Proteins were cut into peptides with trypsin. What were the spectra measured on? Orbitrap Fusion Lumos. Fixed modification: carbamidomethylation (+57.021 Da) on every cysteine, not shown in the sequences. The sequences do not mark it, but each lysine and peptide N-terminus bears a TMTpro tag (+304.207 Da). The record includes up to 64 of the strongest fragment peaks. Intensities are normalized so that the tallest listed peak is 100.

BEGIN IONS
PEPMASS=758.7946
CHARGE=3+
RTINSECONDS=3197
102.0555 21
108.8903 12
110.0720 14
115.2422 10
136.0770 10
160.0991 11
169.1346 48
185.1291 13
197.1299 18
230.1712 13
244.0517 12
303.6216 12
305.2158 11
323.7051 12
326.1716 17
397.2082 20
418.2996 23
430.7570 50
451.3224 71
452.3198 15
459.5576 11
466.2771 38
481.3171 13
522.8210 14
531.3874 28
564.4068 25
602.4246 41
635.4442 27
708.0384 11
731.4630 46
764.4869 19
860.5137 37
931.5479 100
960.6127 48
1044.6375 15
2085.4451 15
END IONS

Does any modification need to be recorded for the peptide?
No, nothing to report.

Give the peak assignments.
y1 (451.3224), y2 (564.4068), y3 (635.4442), y4 (764.4869), y6 (960.6127), b1 (418.2996), b2 (531.3874), b3 (602.4246), b4 (731.4630), b5 (860.5137), b6 (931.5479), b7 (1044.6375), int. PV-CO (169.1346), int. IA (185.1291), int. PV (197.1299), int. PVE (326.1716), int. APVE (397.2082), immonium E (102.0555), tag ion (305.2158)

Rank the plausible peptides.
IIAEEAIAAGAPVEALK (99%)

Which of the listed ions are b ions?
b1, b2, b3, b4, b5, b6 and b7.

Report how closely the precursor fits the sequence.
Referenced to the computed m/z of 758.7903, the error is +5.6 ppm.

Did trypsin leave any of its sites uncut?
None.

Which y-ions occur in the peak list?
y1, y2, y3, y4 and y6.